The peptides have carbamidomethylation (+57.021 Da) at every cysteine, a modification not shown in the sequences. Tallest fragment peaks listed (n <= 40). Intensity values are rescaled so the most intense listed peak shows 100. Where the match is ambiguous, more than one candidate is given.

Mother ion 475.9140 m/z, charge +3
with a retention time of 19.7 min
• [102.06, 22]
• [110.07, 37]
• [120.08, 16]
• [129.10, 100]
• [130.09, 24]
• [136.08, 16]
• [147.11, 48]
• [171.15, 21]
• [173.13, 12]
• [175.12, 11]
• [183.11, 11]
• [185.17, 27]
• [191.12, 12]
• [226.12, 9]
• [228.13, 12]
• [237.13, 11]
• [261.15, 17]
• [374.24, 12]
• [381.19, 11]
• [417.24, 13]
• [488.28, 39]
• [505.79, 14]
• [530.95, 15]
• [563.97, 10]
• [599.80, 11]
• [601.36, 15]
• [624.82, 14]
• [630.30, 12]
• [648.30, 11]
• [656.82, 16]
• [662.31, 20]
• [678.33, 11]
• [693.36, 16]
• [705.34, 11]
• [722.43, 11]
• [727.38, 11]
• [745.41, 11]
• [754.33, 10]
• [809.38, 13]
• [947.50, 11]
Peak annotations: 147.11: y1, 417.24: y4, 488.28: y5, 601.36: y6, 947.50: y9, 599.80: y11++, 656.82: y12++, 228.13: b2, 678.33: b6, 129.10: y1-H2O, 130.09: y1-NH3, 624.82: y12-CH4SO++, 648.30: y12-NH3++, 110.07: imm. H
Match: LNNHAQM[Oxidation]IANGVK
Confidence: 99%
Other possibilities: none found
Chemical formula: C59H100N20O19S | Monoisotopic mass: 1424.7194 Da | Precursor error: +0.5 ppm | Intensity explained: 50% | Bond coverage: 8 of 12 | Species: Nasonia vitripennis | Residues whose order the peaks leave open: N3-H4, A5-Q6, N10-V12

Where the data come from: Material from Nasonia vitripennis was analysed. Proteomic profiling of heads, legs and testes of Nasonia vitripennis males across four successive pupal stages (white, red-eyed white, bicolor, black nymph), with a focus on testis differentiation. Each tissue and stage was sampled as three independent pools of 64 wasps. The peptides come from proteins digested with trypsin. For these measurements the instrument was Q Exactive HF.